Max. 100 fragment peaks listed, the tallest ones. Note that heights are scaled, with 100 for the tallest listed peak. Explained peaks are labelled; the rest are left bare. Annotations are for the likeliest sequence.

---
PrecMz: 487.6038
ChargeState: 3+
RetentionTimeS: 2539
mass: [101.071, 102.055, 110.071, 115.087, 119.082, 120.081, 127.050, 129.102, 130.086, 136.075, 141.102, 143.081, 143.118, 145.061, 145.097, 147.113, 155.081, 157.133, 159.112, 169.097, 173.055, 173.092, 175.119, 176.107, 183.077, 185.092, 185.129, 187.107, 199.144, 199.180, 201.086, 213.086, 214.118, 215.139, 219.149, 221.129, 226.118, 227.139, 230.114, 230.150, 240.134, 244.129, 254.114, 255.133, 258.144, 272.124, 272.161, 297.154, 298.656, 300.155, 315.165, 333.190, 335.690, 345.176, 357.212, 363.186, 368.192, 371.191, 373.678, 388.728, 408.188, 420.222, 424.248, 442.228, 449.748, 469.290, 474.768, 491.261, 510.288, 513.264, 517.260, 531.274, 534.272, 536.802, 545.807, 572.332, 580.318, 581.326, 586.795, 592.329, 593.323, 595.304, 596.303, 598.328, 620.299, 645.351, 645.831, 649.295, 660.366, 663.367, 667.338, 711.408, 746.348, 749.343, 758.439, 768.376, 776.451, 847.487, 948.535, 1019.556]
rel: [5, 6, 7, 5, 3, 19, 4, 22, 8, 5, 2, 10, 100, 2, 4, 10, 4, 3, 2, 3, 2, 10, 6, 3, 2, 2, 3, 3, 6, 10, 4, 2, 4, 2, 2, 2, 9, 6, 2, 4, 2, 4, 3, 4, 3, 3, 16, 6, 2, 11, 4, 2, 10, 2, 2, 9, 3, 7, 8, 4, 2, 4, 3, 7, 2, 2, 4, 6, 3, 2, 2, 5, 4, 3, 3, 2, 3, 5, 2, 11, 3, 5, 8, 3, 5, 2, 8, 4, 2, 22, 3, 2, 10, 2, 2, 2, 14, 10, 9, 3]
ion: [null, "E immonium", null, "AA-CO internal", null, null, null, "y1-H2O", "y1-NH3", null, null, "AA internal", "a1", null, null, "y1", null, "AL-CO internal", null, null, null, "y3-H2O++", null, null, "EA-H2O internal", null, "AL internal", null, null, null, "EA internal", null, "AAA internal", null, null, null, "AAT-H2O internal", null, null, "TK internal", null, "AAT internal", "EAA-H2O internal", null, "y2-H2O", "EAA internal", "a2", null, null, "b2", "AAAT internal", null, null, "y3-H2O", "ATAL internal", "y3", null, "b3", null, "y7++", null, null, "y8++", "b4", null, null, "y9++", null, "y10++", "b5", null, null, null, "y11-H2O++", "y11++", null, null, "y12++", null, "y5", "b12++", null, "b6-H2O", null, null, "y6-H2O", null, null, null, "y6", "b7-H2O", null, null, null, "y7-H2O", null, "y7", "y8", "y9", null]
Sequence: [Carbamidomethyl]-LEAAATALATKSEK (low, 55%); alternatively LE[Carbamidomethyl]AAATALATKSEK (very low, 15%)
Too few site-determining ions to place the modification firmly.
Precursor neutral mass: 1459.790 Da

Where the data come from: The biological source of the sample is Mus musculus. Sample conditions: strain: C57BL/6; material: forebrain; time: postnatal day 0; genotype: Mettl14 conditional knockout (Nestin-Cre); treatment: Ythdf2 antibody pull-down; extract: co-immunoprecipitation, in-gel digest. The protease used was trypsin. Precursors were fragmented using HCD; instrument: Q Exactive Plus.